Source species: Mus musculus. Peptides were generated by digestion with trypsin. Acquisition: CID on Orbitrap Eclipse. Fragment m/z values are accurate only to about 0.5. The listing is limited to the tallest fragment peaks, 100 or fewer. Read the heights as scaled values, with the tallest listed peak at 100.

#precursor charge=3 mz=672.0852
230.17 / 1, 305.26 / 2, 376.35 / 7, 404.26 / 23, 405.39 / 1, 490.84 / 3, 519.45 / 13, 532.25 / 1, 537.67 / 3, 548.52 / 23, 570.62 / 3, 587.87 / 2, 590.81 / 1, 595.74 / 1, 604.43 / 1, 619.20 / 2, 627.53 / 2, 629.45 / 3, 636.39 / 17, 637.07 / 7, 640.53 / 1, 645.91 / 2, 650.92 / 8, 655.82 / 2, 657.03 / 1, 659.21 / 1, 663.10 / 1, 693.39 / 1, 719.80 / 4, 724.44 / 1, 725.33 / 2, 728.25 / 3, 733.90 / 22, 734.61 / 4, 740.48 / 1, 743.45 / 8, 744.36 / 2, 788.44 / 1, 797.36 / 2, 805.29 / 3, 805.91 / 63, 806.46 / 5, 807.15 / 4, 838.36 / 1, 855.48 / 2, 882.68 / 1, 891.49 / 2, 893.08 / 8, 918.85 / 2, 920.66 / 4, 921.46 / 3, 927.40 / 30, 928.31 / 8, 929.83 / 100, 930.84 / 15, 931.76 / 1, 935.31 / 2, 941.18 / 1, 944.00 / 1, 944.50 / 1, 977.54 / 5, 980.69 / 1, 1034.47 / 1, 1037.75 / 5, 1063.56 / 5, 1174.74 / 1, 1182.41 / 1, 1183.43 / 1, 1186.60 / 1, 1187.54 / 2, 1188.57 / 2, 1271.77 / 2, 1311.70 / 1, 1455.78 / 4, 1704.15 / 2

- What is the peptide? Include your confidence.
  (+304.21)-VPQNPHGK(+304.21)PK(+304.21)
Probability: 99%

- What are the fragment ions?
  - 805.91: y(9)++
- 548.52: y(2)
- 404.26: b(1)
- 733.90: b(8)++
- 636.39: y(6)++
- 519.45: y(4)++
- 743.45: b(4)
- 376.35: a(1)
- 977.54: b(6)
- 1037.75: y(4)
- 490.84: y(3)++
- 629.45: b(3)
- 537.67: y(9)+++
- 627.53: y(6)-H2O++
- 1271.77: y(6)
- 744.36: b(4) iso1
- 405.39: b(1) iso1
- 1174.74: y(5)

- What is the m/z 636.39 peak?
  The peak at m/z 636.39 is the ion y(6)++, which here means the last 6 residues (PHGKPK), charge 2+.

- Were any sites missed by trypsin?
  The peptide contains none.

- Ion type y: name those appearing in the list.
  y2, y3, y4, y5, y6 and y9.